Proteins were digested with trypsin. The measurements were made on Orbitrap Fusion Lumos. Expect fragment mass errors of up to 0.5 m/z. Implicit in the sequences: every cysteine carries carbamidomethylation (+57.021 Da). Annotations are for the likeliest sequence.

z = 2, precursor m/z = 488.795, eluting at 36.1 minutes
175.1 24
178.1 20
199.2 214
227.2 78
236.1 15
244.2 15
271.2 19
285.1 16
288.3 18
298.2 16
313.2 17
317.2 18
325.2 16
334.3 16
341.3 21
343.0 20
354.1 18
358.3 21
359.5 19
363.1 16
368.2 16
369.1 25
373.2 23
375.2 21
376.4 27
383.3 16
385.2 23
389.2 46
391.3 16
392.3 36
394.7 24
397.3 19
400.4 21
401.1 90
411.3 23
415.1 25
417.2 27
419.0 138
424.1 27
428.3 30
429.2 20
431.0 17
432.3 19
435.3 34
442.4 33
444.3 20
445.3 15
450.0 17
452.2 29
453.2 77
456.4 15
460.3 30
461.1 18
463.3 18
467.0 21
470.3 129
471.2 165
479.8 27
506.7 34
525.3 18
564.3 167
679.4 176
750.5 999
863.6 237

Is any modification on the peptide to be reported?
No, none to report.

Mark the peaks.
175.1: y1, 199.2: a2, 227.2: b2, 385.2: a4, 479.8: precursor-H2O^2, 564.3: y4, 679.4: y5, 750.5: y6, 863.6: y7

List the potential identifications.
{"LLADYLLR": 0.99}

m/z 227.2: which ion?
m/z 227.2 is identified as b2, representing the first 2 residues (LL), charge 1+.

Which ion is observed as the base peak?
m/z 750.5 is y6: the last 6 residues (ADYLLR), charge 1+.

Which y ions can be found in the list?
y1, y4, y5, y6 and y7.